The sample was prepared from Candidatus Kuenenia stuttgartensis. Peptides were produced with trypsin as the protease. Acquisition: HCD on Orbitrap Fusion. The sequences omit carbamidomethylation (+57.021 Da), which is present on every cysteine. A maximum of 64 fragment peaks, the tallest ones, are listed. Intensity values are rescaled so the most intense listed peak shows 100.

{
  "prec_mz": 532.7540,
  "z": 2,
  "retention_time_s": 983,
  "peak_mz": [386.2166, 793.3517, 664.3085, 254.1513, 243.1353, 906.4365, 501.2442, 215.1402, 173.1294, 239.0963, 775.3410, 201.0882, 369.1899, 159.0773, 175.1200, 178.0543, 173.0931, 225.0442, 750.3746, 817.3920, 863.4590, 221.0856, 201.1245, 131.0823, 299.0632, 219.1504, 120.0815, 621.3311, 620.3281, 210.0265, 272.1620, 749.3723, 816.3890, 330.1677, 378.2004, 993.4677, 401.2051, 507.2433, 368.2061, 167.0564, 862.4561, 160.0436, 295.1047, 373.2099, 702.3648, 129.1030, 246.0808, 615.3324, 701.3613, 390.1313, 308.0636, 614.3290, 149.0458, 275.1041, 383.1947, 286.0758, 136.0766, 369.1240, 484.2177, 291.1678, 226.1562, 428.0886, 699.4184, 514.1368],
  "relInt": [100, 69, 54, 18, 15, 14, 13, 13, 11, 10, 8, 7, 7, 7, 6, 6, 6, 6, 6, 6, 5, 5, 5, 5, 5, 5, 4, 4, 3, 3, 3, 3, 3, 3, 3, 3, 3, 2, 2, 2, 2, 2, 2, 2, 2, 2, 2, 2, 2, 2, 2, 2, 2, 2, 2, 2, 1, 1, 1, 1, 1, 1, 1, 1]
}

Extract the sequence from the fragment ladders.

The 2+ precursor ion, m/z 532.7540, has neutral mass 1063.493 Da.

y ions: C-terminus first, starting mass water plus a proton (19.018):
y1 175.1200: +156.1022 = R
y3 386.2166: +211.0966 = possibly N + P (order not shown)
y4 501.2442: +115.0276 = D
y5 664.3085: +163.0643 = Y
y6 793.3517: +129.0432 = E
y7 906.4365: +113.0848 = L/I
y8 993.4677: +87.0312 = S
Going from the last y ion to the whole peptide (MH+): 71.03 = A

The b series is read from the N-terminus and starts from a proton (1.007):
b2 159.0773: +158.0700 = possibly A + S, or G + T (order not shown)
b3 272.1620: +113.0847 = L/I
b4 401.2051: +129.0431 = E

What the steps support is ASLEYD[211.0966]R; they leave the rest open. L is written for L/I.

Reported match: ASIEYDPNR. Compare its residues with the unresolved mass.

PN accounts for the 211.0966 gap (calc. 211.096).
The peptide's calculated mass is 1063.493 Da.

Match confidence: 99%
Explained peaks: 386.2166 is y3, 793.3517 is y6, 664.3085 is y5, 254.1513 is b3-H2O, 243.1353 is int(IE), 906.4365 is y7, 501.2442 is y4, 215.1402 is int(IE-CO), 173.1294 is int(SI-CO), 775.3410 is y6-H2O, 369.1899 is y3-NH3, 159.0773 is b2, 175.1200 is y1, 201.1245 is int(SI), 131.0823 is a2, 272.1620 is b3, 330.1677 is int(SIE), 993.4677 is y8, 401.2051 is b4, 368.2061 is y3-H2O, 373.2099 is a4, 383.1947 is b4-H2O, 136.0766 is Y immonium, 484.2177 is y4-NH3